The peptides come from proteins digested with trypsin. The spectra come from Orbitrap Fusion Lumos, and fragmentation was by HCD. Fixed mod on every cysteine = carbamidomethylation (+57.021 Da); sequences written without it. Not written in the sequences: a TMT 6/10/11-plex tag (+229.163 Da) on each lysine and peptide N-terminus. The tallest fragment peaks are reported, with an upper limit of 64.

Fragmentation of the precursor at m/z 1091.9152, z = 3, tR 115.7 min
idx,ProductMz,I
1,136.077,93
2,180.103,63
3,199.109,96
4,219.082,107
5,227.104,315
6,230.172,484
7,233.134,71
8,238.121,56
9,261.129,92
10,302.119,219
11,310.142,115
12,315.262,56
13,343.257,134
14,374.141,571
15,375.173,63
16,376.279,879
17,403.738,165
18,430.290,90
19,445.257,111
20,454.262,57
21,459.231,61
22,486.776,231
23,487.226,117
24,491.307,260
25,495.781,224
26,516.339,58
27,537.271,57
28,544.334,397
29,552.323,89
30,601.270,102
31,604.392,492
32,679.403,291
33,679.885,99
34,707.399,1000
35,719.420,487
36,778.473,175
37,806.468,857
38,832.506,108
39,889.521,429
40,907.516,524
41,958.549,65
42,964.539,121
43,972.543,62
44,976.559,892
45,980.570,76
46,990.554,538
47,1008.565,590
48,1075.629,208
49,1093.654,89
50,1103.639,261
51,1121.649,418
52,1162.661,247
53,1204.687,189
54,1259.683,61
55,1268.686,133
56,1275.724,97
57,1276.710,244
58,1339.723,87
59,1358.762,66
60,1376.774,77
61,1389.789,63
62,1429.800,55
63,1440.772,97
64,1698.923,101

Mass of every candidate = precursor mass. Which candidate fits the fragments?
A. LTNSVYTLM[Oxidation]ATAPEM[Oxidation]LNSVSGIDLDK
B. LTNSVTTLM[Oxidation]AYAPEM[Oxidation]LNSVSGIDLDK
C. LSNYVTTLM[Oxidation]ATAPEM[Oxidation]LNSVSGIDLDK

Candidate C, LSNYVTTLM[Oxidation]ATAPEM[Oxidation]LNSVSGIDLDK. A count of matched b and y ions gives 19 for A, 14 for B and 22 for C.

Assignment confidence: high, 99%
What each peak is:
mz,ion
136.077,Y immonium
199.109,int. PE-CO
219.082,int. M[Oxidation]A
227.104,int. PE
230.172,tag ion
233.134,int. LM[Oxidation]-CO
261.129,int. LM[Oxidation]
315.262,a(1)
343.257,b(1)
374.141,int. PEM[Oxidation]
375.173,int. M[Oxidation]LN
376.279,y(1)
430.290,b(2)
487.226,int. PEM[Oxidation]L
491.307,y(2)
516.339,a(3)
544.334,b(3)
601.270,int. PEM[Oxidation]LN
604.392,y(3)
679.403,a(4)
707.399,b(4)
719.420,y(4)
778.473,a(5)
806.468,b(5)
832.506,y(5)
889.521,y(6)
907.516,b(6)
958.549,y(7)-H2O
976.559,y(7)
980.570,a(7)
990.554,b(7)-H2O
1008.565,b(7)
1075.629,y(8)
1093.654,a(8)
1103.639,b(8)-H2O
1121.649,b(8)
1162.661,y(9)
1204.687,b(9)-CH4SO
1259.683,y(10)-NH3
1268.686,b(9)
1275.724,b(10)-CH4SO
1276.710,y(10)
1339.723,b(10)
1376.774,b(11)-CH4SO
1389.789,y(11)
1440.772,b(11)
1698.923,y(14)-CH4SO